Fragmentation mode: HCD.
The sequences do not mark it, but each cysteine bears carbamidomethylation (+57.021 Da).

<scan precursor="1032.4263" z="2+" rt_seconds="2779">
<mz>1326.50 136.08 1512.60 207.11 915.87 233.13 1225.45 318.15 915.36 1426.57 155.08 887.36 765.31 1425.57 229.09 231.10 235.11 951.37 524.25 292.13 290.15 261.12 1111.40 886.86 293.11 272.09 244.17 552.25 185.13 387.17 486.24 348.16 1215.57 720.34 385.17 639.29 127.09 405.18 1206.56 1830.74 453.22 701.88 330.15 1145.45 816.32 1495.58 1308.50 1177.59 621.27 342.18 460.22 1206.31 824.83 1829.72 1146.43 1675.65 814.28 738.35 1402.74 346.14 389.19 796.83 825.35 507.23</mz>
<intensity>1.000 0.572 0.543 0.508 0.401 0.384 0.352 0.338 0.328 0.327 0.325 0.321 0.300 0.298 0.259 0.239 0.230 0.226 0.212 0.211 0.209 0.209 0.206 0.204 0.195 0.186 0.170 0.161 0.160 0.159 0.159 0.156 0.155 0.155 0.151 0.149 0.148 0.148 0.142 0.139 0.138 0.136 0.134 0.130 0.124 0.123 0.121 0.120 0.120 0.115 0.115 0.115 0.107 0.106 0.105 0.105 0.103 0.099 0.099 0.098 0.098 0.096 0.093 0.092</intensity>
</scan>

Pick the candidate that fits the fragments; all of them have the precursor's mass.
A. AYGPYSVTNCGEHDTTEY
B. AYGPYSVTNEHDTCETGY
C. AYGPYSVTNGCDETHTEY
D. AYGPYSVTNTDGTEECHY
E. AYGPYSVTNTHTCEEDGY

Option A. For the b and y ions, the match counts are 17 for A, 15 for B, 15 for C, 15 for D and 15 for E.

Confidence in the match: near certain
Peak labels: 127.09 [internal GP-CO], 136.08 [imm(Y)], 155.08 [internal GP], 207.11 [a2], 231.10 [internal TE], 233.13 [internal PY-CO], 235.11 [b2], 261.12 [internal PY], 292.13 [b3], 293.11 [y2-H2O], 318.15 [internal YGP], 330.15 [internal PYS-H2O], 348.16 [internal PYS], 389.19 [b4], 405.18 [internal GPYS], 524.25 [a5], 552.25 [b5], 621.27 [b6-H2O], 639.29 [b6], 720.34 [b7-H2O], 738.35 [b7], 765.31 [y6], 886.86 [y15²⁺], 887.36 [y15²⁺ iso1], 915.36 [y16²⁺], 915.87 [y16²⁺ iso1], 951.37 [y8], 1111.40 [y9], 1225.45 [y10], 1308.50 [y11-H2O], 1326.50 [y11], 1425.57 [y12], 1426.57 [y12 iso1], 1495.58 [y13-NH3], 1512.60 [y13], 1675.65 [y14], 1829.72 [y16], 1830.74 [y16 iso1]